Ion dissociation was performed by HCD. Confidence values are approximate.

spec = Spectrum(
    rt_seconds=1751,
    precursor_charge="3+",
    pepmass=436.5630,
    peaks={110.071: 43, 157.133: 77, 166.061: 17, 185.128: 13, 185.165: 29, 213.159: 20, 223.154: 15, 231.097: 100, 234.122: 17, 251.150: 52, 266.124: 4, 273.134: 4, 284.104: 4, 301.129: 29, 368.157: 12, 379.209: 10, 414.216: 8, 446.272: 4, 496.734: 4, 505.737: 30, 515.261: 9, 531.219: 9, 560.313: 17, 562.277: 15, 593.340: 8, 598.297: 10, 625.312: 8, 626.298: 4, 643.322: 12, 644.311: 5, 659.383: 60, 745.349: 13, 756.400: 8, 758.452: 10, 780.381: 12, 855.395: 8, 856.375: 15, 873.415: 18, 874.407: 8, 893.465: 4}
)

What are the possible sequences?
ALLHQTLYHPD
ID confidence: 0.99

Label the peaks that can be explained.
231.097 → y2
368.157 → y3
531.219 → y4
644.311 → y5
745.349 → y6
873.415 → y7
505.737 → y8²⁺
562.277 → y9²⁺
185.128 → b2
626.298 → y5-H2O
855.395 → y7-H2O
856.375 → y7-NH3
496.734 → y8-H2O²⁺
157.133 → a2
223.154 → LH-CO internal
251.150 → LH internal
266.124 → HQ internal
273.134 → YH-CO internal
301.129 → YH internal
379.209 → LHQ internal
414.216 → LYH internal
515.261 → TLYH internal
110.071 → immonium H

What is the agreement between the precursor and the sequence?
m/z (calc) = 436.5629; error = +0.1 ppm.